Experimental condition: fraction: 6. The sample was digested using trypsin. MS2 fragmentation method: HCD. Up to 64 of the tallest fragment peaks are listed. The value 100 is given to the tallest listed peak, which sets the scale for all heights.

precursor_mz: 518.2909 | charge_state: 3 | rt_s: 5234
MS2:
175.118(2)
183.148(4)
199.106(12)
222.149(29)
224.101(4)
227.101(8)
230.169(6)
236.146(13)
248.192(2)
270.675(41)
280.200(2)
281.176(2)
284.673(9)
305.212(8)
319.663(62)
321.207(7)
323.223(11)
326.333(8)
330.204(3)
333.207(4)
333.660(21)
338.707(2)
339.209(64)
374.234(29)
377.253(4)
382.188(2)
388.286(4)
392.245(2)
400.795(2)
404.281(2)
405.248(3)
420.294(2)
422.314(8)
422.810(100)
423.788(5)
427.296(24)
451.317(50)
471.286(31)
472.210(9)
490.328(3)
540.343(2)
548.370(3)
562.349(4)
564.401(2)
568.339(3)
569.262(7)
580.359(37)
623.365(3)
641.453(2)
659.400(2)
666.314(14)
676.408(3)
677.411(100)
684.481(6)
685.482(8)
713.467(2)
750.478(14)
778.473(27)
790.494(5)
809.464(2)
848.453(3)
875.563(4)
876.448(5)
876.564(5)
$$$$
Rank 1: [+304.2071]-S[+79.9663]PPLPEPK[+304.2071] (0.65) / [+304.2071]-S[+79.9663]PPLEPPK[+304.2071] (0.10) / another sequence or form (0.25)
Observed mass: 1551.851 Da
Ion assignments (first sequence):
305.212: tag ion
330.204: y3-H2O++
339.209: y3++
405.248: PPLP internal
451.317: y1
471.286: b2-H3PO4
472.210: b1
548.370: y2
568.339: b3-H3PO4
569.262: b2
659.400: y3-H2O
666.314: b3
677.411: y3
778.473: b5-H3PO4
848.453: a5
876.448: b5